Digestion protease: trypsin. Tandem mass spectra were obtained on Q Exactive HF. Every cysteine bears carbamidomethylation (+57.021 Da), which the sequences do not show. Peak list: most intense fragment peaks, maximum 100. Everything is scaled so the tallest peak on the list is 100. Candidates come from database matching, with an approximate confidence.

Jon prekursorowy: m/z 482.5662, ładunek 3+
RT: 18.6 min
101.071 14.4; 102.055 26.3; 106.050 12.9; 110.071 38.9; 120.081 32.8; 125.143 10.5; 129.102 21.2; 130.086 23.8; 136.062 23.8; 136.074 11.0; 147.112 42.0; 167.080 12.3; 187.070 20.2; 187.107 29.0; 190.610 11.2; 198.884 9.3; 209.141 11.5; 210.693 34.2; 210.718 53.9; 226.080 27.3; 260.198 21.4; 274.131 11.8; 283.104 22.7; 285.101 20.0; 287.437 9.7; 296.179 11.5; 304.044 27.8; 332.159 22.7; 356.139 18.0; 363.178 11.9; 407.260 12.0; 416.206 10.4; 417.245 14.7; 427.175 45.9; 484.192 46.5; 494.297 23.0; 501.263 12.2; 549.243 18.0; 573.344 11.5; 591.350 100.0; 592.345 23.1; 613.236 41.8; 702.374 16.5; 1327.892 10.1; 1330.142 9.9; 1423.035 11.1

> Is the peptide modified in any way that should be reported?
Yes. What should be reported: oxidation on M2.

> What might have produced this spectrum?
  HM(+15.99)AAGENQPSFIK (99%)

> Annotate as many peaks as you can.
y1 (147.112) | y2 (260.198) | y3 (407.260) | y4 (494.297) | y5 (591.350) | y5²⁺ (296.179) | b2 (285.101) | b3 (356.139) | b4 (427.175) | b5 (484.192) | b6 (613.236) | y1-H2O (129.102) | y1-NH3 (130.086) | y5-H2O (573.344) | y6-NH3 (702.374) | y9-H2O²⁺ (501.263) | b4-CH4SO (363.178) | b6-CH4SO (549.243) | internal-GE (187.070) | internal-PSF (332.159) | imm(Q) (101.071) | imm(E) (102.055) | imm(H) (110.071) | imm(F) (120.081)

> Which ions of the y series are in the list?
y1, y2, y3, y4 and y5.